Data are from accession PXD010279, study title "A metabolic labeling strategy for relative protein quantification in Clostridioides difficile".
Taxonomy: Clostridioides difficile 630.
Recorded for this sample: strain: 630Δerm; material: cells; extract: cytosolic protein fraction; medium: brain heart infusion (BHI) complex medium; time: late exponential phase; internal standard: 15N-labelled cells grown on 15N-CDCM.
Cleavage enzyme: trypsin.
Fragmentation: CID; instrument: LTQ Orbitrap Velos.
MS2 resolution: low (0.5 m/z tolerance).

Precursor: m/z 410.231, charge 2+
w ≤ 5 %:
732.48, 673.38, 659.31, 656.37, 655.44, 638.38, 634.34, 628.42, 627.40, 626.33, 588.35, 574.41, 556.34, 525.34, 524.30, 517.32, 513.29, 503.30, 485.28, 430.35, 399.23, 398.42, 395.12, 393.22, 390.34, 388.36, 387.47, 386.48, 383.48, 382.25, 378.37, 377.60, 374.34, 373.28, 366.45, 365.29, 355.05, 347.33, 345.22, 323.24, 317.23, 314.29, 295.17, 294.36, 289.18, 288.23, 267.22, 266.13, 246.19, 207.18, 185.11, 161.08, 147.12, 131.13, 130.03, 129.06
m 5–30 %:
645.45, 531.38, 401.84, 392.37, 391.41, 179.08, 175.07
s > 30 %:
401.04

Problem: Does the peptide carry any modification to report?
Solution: Negative.

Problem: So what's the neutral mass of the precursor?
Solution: The expression (m/z − 1.00728) × 2 evaluates to 818.447 Da.

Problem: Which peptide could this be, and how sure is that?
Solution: SSNTIAVK
How sure: 99%

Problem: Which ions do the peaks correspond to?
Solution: 175.07 b2 | 317.23 y3 | 373.28 b4-NH3 | 401.04 precursor-H2O²⁺ | 430.35 y4 | 531.38 y5 | 627.40 y6-H2O | 645.45 y6 | 655.44 b7-H2O | 673.38 b7

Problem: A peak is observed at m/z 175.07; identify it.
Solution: Ion b2 is the peak at m/z 175.07: the first 2 residues (SS), charge 1+.

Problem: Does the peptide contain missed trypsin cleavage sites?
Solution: Missed cleavages: none.

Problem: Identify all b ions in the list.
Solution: b2 and b7.

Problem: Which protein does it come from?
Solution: Penicillin-binding protein 1A (CD630_07810, Q189X7), residues 546 to 553.